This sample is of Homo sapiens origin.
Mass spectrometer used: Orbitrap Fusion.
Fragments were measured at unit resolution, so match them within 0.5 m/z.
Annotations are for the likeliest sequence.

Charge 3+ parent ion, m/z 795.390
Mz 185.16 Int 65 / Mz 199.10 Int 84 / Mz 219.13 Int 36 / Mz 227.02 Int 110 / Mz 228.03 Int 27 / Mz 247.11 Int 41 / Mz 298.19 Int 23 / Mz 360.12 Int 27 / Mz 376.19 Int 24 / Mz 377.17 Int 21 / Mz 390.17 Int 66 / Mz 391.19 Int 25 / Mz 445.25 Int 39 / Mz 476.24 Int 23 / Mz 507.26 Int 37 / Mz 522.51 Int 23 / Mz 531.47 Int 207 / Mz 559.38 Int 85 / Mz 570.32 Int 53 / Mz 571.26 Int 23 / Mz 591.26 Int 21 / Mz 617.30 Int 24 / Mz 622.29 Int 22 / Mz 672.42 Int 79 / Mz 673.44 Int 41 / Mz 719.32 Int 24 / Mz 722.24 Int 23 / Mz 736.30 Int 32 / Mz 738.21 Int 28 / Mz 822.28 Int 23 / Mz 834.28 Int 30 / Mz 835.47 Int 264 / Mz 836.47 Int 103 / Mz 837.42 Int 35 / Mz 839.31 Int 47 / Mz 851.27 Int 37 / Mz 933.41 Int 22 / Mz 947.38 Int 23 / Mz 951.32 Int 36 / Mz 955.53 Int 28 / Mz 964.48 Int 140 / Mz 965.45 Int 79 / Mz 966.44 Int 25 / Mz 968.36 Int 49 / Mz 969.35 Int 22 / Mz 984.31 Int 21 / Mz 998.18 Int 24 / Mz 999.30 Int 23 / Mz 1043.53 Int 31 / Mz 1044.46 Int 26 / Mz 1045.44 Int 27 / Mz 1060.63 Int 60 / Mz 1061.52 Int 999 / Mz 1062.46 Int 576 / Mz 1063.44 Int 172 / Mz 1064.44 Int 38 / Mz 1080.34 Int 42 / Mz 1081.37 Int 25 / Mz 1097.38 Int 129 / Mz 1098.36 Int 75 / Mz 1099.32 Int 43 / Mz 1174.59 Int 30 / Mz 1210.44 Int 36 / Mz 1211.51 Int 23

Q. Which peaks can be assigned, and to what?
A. {"y1 +R[Label:13C(6)15N(4)]": 185.16, "y2 +I": 298.19, "y3 +F": 445.25, "y4 +N": 559.38, "y5 +L": 672.42, "y6 +Y": 835.47, "y7 +E": 964.48, "y8 +P": 1061.52, "y8^2+": 531.47, "y9 +I": 1174.59, "b2 +VF": 247.11, "b3 +I": 360.12, "b8": 968.36, "b9 +E": 1097.38, "b10 +L": 1210.44, "y8-H2O": 1043.53, "a2": 219.13, "y5 13C": 673.44, "y6 13C": 836.47, "y7 13C": 965.45, "b8 13C": 969.35, "y8-H2O 13C": 1044.46, "y8 13C": 1062.46, "b9 13C": 1098.36, "b10 13C": 1211.51}

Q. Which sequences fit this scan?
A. VFIMDSC[Carbamidomethyl]DELIPEYLNFIR[Label:13C(6)15N(4)]
Assignment confidence: 99%

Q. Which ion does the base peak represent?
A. m/z 1061.52 corresponds to y8, i.e. the last 8 residues (PEYLNFIR), charge 1+.

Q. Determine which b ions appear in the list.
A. b2, b3, b8, b9 and b10.

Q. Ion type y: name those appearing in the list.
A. y1, y2, y3, y4, y5, y6, y7, y8 and y9.